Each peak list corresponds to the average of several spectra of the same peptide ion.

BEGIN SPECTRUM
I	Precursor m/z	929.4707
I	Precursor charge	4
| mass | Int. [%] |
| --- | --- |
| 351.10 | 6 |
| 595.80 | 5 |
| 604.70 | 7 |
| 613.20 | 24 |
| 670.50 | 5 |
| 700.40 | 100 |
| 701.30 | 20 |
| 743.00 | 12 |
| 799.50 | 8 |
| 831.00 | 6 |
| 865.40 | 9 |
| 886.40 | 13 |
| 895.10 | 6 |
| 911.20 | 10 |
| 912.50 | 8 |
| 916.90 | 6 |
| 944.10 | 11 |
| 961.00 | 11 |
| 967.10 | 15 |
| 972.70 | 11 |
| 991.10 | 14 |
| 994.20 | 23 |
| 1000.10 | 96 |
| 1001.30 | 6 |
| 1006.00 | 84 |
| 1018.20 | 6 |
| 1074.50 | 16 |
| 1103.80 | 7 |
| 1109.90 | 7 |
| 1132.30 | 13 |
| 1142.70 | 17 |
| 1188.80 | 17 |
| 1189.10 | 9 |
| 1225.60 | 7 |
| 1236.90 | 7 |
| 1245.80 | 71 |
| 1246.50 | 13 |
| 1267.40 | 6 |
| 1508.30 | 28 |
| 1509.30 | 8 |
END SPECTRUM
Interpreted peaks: 700.40 (y6), 351.10 (y6++), 799.50 (y7), 886.40 (y8), 1225.60 (y11), 613.20 (y11++), 670.50 (y12++), 743.00 (b13++), 1018.20 (b18++), 1074.50 (b19++), 1132.30 (b20++), 1188.80 (b21++), 1245.80 (b22++), 944.10 (b25+++), 1508.30 (b27++), 1006.00 (b27+++), 1109.90 (b30+++), 1142.70 (b31+++), 895.10 (b16-H2O++), 1000.10 (b27-H2O+++), 701.30 (y6 iso1)
Likeliest peptide: GVSFEIEHVEKDNPPQDLIDLNPNQSVPTLVDR - 0.90
Modified residues: none | Elemental formula: C162H256N44O56 | Calculated monoisotopic mass: 3713.8537 Da | Explained intensity: 76% | Cleavages seen: 11 of 32 | Protein: Stringent starvation protein A (sspA, P0ACA3) | Position in protein: 33-65 | Order taken from the database: G1-N13, P14-L18, P23-Q25, P28-L30, D32-R33

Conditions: Species: Escherichia coli. The peptide ions were fragmented by CID. Fragment masses are of low resolution, good to about 0.5 m/z.